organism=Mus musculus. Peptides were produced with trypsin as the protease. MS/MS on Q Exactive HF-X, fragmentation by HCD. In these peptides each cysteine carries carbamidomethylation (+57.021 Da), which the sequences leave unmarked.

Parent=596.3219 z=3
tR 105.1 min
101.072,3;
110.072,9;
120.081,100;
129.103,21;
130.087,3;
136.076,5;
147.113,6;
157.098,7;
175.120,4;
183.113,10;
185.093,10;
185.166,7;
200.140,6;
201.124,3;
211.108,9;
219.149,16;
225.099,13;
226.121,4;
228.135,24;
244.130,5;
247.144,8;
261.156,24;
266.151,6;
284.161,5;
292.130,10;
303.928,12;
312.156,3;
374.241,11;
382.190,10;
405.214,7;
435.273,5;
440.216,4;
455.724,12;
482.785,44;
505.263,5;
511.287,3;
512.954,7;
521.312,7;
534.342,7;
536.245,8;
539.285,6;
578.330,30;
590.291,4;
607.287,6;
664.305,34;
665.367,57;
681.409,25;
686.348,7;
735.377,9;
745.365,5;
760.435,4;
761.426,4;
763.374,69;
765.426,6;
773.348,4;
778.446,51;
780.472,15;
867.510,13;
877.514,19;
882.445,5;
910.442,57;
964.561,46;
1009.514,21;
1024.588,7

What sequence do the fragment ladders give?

The precursor at m/z 596.3219, charge 3+, has a neutral mass of 1785.944 Da.

y ladder from the C-terminus, baseline water + proton = 19.018:
y1 147.113: +128.095 = K
y2 261.156: +114.043 = N
y3 374.241: +113.085 = L/I
y4 521.312: +147.071 = F
y5 578.330: +57.018 = G
y6 665.367: +87.037 = S
y7 778.446: +113.079 = L/I
y8 877.514: +99.068 = V
y9 1024.588: +147.074 = F
Subtract the last y ion from the whole peptide (MH+): 762.36 = an open gap

b ions: N-terminus first, starting mass one proton (1.007):
b2 225.099: +224.092 = a mass that would fit H + S
b 536.245: +311.146 = an open gap
b 607.287: +71.042 = A
b 664.305: +57.018 = G
b 763.374: +99.069 = V
b 910.442: +147.068 = F
b 1009.514: +99.072 = V

Together the steps give [gap 224.092][gap 311.146]AGVFVLSGFLNK, with each open stretch written as its mass. I and L are not distinguished.

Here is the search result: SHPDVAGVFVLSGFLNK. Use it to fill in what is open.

224.092: SH, 224.091 by calculation
311.146: PDV, 311.148 by calculation
The whole peptide comes to 1785.941 Da, against 1785.944 measured.

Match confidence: 99%
Identified fragments:
110.072: H immonium
120.081: F immonium
129.103: y1-H2O
130.087: y1-NH3
147.113: y1
157.098: internal GV
183.113: internal LS-H2O
200.140: internal LN-CO
201.124: internal LS
219.149: internal VF-CO
225.099: b2
228.135: internal LN
244.130: y2-NH3
247.144: internal VF
261.156: y2
292.130: internal SGF
312.156: internal PDV
374.241: y3
382.190: b8++
405.214: internal LSGF
440.216: internal PDVAG
455.724: b9++
505.263: b10++
521.312: y4
536.245: b5
539.285: internal PDVAGV
578.330: y5
607.287: b6
664.305: b7
665.367: y6
735.377: a8
745.365: b8-H2O
760.435: y7-H2O
761.426: y7-NH3
763.374: b8
778.446: y7
877.514: y8
882.445: a9
910.442: b9
1009.514: b10
1024.588: y9